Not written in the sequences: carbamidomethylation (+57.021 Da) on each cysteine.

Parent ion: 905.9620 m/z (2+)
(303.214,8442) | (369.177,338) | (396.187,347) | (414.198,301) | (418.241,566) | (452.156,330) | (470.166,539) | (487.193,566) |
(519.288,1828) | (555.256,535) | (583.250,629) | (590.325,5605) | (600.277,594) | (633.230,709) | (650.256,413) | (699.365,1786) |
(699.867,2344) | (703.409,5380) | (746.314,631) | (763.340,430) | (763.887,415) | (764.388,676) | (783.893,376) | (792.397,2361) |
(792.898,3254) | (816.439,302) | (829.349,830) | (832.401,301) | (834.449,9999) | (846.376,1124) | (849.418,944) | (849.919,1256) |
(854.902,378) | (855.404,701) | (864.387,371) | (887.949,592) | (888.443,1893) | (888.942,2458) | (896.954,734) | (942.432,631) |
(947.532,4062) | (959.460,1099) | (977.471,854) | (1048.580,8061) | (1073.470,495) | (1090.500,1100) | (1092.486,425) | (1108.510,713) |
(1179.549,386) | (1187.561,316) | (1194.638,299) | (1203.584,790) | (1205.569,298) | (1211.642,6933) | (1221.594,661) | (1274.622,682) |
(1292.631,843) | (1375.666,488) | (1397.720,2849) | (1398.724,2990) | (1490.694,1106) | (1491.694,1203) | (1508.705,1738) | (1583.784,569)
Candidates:
1. INGEWYTIMLATDKR - 99%
PTMs: none; Molecular formula: C81H127N21O24S; Monoisotopic mass: 1809.9084 Da; Share of listed intensity explained: 87%; Bonds covered: 13 of 14; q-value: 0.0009; Protein match: Major urinary protein 20 (Mup20, Q5FW60); Protein's organism: Mus musculus; Measured neutral mass: 1809.909 Da; Residues whose order the peaks leave open: K14-R15
Marked peaks: 303.214 = y2; 418.241 = y3; 519.288 = y4; 590.325 = y5; 703.409 = y6; 834.449 = y7; 947.532 = y8; 1048.580 = y9; 1211.642 = y10; 1397.720 = y11; 699.365 = y11++; 763.887 = y12++; 1583.784 = y13; 792.397 = y13++; 849.418 = y14++; 414.198 = b4; 600.277 = b5; 763.340 = b6; 864.387 = b7; 977.471 = b8; 1108.510 = b9; 1221.594 = b10; 1292.631 = b11; 1508.705 = b13; 816.439 = y7-H2O; 396.187 = b4-H2O; 583.250 = b5-NH3; 746.314 = b6-NH3; 846.376 = b7-H2O; 959.460 = b8-H2O; 1090.500 = b9-H2O; 1203.584 = b10-H2O; 1274.622 = b11-H2O; 1375.666 = b12-H2O; 1490.694 = b13-H2O; 896.954 = prec-H2O++; 487.193 = internal NGEW; 699.867 = y11++ isotope; 764.388 = y12++ isotope; 792.898 = y13++ isotope; 849.919 = y14++ isotope; 1398.724 = y11 isotope; 1491.694 = b13-H2O isotope

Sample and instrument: The sample comes from Mus musculus. Recorded for this sample: genotype: humanized sickle cell disease (Townes); material: urinary exosomes. Proteolysis: trypsin. Spectra from LTQ Orbitrap, fragmentation method CID.